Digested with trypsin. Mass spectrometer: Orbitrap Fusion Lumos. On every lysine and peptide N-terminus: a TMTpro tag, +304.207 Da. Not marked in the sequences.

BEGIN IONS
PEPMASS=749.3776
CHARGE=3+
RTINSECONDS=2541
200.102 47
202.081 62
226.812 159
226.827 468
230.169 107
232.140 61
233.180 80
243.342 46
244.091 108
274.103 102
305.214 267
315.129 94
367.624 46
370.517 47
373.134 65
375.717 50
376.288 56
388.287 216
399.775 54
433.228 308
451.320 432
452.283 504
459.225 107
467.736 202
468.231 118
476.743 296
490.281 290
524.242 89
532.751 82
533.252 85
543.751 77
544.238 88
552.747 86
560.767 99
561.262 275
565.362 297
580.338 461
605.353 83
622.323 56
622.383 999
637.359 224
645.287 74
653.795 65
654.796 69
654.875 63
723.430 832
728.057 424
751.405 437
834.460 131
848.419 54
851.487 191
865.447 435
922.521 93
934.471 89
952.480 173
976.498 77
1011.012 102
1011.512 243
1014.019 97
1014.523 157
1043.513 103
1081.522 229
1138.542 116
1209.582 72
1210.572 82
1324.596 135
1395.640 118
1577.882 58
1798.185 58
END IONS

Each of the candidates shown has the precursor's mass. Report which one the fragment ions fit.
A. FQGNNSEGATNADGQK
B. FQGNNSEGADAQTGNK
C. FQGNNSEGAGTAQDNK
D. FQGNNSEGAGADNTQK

Option B. Matched b and y ions by option: 10 for A, 17 for B, 11 for C and 10 for D.

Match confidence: 99%
Ion assignments:
int. AQ: 200.10
int. NS: 202.08
int. GAD: 244.09
int. SEG: 274.10
whole tag: 305.21
int. DAQ: 315.13
int. EGAD: 373.13
y1: 451.32
b1: 452.28
y2: 565.36
b2: 580.34
y3-NH3: 605.35
y3: 622.38
b3: 637.36
y4: 723.43
b4: 751.41
y5-NH3: 834.46
b5-NH3: 848.42
y5: 851.49
b5: 865.45
y6: 922.52
b6-H2O: 934.47
b6: 952.48
b7: 1081.52
b8: 1138.54
b9: 1209.58
b10: 1324.60
b11: 1395.64